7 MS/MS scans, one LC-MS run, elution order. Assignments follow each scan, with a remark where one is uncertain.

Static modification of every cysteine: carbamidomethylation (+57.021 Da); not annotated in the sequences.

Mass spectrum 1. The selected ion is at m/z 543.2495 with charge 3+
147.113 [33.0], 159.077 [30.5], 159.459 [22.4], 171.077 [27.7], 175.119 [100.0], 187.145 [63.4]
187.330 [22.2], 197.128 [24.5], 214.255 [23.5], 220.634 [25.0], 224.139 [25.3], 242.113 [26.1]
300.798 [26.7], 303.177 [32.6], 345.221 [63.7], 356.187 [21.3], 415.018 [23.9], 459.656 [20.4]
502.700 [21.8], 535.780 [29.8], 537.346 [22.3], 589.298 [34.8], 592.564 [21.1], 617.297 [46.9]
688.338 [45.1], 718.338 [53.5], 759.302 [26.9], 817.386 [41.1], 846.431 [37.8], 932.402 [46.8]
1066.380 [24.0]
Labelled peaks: y1 175.119 | y2 303.177 | y6 617.297 | y7 688.338 | y8 817.386 | y9 932.402 | b2 159.077 | b3-H2O 242.113
Proposed sequence: ASTLDAHDEAGGAEQR (90%)

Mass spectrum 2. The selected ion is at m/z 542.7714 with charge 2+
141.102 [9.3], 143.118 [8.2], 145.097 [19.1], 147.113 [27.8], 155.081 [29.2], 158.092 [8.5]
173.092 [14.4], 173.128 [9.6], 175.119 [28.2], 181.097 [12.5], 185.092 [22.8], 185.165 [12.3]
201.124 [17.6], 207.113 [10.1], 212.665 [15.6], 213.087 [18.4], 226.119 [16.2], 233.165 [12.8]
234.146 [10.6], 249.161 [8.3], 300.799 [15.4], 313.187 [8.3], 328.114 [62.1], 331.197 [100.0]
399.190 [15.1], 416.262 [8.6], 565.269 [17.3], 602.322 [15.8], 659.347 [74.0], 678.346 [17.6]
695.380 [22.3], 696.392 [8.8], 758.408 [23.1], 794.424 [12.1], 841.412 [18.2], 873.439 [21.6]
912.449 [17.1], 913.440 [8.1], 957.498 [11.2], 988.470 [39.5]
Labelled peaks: y1 147.113 | y5 565.269 | y6 678.346 | y7 841.412 | y8 912.449 | b2 173.092 | b2-H2O 155.081 | b3-H2O 226.119 | a2 145.097
Proposed sequence: ATAYLSEAMK (99%)

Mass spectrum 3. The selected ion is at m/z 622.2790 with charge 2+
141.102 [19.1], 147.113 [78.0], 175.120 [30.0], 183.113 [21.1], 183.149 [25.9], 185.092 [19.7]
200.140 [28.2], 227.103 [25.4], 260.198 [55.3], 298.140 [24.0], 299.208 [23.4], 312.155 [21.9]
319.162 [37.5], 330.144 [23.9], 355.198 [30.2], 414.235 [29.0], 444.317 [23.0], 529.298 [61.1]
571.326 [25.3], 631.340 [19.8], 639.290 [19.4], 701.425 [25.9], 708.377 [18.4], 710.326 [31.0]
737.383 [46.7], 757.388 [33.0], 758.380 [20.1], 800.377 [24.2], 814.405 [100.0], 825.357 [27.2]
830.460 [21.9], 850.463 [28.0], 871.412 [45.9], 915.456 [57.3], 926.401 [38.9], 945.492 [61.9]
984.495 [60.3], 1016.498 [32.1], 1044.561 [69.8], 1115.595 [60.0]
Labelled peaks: y1 175.120 | y5 639.290 | y6 710.326 | y7 825.357 | y8 926.401 | b4-CH4SO 355.198
Proposed sequence: LGM[Oxidation]TDAFMEGR (90%)
Likely co-fragmented peptide: KAVDEAADALLK (2+), giving y1 147.113 | b2 200.140 | y2 260.198 | b3 299.208 | b4 414.235 | y4 444.317 | b8 800.377 | y8 830.460 | b9 871.412 | y9 945.492 | b10 984.495 | y10 1044.561 | y11 1115.595

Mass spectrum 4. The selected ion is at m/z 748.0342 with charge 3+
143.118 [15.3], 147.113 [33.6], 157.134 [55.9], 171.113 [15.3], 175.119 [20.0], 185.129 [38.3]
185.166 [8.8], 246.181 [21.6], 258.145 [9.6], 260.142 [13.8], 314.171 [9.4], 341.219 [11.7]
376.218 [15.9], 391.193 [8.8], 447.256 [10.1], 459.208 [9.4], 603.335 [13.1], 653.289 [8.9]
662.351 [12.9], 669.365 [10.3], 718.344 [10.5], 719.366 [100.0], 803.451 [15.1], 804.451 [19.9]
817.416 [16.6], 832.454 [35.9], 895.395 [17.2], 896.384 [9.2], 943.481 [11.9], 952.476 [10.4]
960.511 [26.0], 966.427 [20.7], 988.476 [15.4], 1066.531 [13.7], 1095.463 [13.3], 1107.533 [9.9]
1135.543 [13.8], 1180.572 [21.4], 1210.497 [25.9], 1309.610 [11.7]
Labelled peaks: y1 147.113 | y3 376.218 | y4 447.256 | y6 662.351 | y7 719.366 | y8 832.454 | y9 960.511 | b2 260.142 | b6 718.344 | b7 817.416 | b9 988.476 | b10 1135.543 | y2-NH3 258.145 | y9-NH3 943.481 | int(IG-CO) 143.118 | int(IG) 171.113 | int(TEEV) 459.208
Proposed sequence: MKTEEVVGNFM[Oxidation]QIGSQATQK (99%)

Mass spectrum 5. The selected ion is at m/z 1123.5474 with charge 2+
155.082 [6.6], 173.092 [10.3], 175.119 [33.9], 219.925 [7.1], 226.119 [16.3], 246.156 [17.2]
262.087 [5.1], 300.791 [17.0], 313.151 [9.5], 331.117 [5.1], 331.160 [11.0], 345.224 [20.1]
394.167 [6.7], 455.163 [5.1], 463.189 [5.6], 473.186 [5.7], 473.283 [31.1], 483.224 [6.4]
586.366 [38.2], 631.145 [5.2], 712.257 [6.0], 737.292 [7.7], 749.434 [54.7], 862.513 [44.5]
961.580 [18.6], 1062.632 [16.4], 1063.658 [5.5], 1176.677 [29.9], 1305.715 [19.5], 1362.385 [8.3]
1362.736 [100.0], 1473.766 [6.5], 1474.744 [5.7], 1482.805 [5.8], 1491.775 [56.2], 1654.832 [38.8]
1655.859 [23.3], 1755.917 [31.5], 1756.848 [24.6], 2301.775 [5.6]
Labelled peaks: y1 175.119 | y2 246.156 | y3 345.224 | y4 473.283 | y5 586.366 | y6 749.434 | y7 862.513 | y8 961.580 | y9 1062.632 | y10 1176.677 | y11 1305.715 | y12 1362.736 | y13 1491.775 | y14 1654.832 | b2 173.092 | b4 331.160 | y13-H2O 1473.766 | y13-NH3 1474.744 | b2-H2O 155.082 | b3-H2O 226.119 | b4-H2O 313.151 | b5-H2O 473.186 | b7-H2O 737.292 | int(CT) 262.087
Proposed sequence: ATASCTYEGENTVLYLQVAR (99%)

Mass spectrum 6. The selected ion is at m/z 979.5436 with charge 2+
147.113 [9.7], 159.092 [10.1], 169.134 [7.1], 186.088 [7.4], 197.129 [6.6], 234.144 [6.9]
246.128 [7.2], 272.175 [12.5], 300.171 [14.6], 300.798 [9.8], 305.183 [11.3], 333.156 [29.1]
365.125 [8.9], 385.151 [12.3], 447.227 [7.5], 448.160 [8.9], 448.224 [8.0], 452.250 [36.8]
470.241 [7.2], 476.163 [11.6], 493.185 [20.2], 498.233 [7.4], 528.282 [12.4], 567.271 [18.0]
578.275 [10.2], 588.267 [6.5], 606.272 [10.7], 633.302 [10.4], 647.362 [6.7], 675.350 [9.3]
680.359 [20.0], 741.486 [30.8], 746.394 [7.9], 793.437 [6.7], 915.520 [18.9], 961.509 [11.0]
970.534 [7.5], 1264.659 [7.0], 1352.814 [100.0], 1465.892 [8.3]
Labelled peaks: y1 147.113 | y7 741.486 | y13 1352.814 | y14 1465.892 | y17++ 915.520 | b2 186.088 | b3 333.156 | b4 493.185 | b5 606.272 | b4-NH3 476.163 | b5-H2O 588.267 | a5 578.275 | precursor-H2O++ 970.534 | int(PV-CO) 169.134 | int(PV) 197.129 | int(GFC) 365.125 | int(CIPV) 470.241
Proposed sequence: QGFCIPVETGKPGLLLTK (90%)

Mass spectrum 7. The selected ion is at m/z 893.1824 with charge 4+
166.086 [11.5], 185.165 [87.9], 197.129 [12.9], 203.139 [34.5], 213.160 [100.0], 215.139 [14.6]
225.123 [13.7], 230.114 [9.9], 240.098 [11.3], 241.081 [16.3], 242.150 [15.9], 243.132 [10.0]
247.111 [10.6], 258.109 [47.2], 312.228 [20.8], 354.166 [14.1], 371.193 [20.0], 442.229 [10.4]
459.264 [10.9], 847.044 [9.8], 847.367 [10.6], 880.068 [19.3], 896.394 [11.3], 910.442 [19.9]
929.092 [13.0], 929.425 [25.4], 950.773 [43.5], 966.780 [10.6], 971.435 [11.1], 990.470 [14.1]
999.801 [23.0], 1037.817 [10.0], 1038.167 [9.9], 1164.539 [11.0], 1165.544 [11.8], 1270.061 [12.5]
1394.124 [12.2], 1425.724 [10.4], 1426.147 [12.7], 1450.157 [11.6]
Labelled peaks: y2 203.139 | y27+++ 1037.817 | b2 213.160 | b3 312.228 | b4 459.264 | b9 910.442 | b25+++ 950.773 | b26+++ 999.801 | y4-H2O 442.229 | a2 185.165 | int(EL-CO) 215.139 | int(EL-H2O) 225.123 | int(QE-CO) 230.114 | int(QE-H2O) 240.098 | int(LQ) 242.150 | int(EL) 243.132 | int(VM[Oxidation]) 247.111 | int(QE) 258.109 | int(LQE) 371.193
Proposed sequence: VLVM[Oxidation]EGAGHPCYLDKPDEWHTGLLDFLQELA (60%); else something else (40%)

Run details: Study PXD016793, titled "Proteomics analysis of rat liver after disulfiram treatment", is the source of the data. Derived from Rattus norvegicus. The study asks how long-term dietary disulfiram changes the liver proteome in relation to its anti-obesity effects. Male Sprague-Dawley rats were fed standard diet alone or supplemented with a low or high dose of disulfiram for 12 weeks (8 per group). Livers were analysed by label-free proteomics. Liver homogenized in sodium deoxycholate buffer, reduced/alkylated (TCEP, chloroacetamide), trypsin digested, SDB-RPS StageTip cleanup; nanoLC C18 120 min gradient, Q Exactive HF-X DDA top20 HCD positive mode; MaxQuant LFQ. Sample conditions: strain: Sprague-Dawley; material: liver; treatment: disulfiram; dose: 100 mg/kg body weight; medium: standard diet; time: 12 weeks. The digesting enzyme was trypsin. Ions fragmented via HCD.